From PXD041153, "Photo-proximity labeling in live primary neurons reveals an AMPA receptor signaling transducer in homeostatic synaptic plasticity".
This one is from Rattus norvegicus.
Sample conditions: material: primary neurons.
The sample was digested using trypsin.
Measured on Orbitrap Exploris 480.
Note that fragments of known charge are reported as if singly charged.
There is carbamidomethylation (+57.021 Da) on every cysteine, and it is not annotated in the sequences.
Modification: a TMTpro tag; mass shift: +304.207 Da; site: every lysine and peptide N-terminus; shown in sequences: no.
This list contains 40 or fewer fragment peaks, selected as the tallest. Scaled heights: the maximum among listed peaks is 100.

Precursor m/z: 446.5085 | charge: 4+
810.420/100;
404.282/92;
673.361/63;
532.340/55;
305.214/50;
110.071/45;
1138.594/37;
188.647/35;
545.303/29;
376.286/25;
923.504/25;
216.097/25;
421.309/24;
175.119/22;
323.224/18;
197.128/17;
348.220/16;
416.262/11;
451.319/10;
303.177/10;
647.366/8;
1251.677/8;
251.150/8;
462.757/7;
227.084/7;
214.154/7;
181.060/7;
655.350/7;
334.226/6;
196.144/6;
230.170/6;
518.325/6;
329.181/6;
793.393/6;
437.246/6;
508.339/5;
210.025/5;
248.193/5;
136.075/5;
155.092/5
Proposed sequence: VQISQLHQEIQR
Confidence: 99%
Also possible: nothing close
Modified residues: only the fixed ones | Chemical formula: C71[13C]7H132N22[15N]2O23 | Monoisotopic mass: 1782.0073 Da | Intensity explained: 75% | Neutral mass: 1782.005 Da
Annotated peaks:
110.071,imm H
175.119,y1
216.097,int SQ
251.150,int LH
303.177,y2
305.214,cleaved tag
329.181,int QIS
376.286,a1
404.282,b1
416.262,y3
532.340,b2
545.303,y4
655.350,y5-18
673.361,y5
793.393,y6-17
810.420,y6
923.504,y7
1138.594,y9
1251.677,y10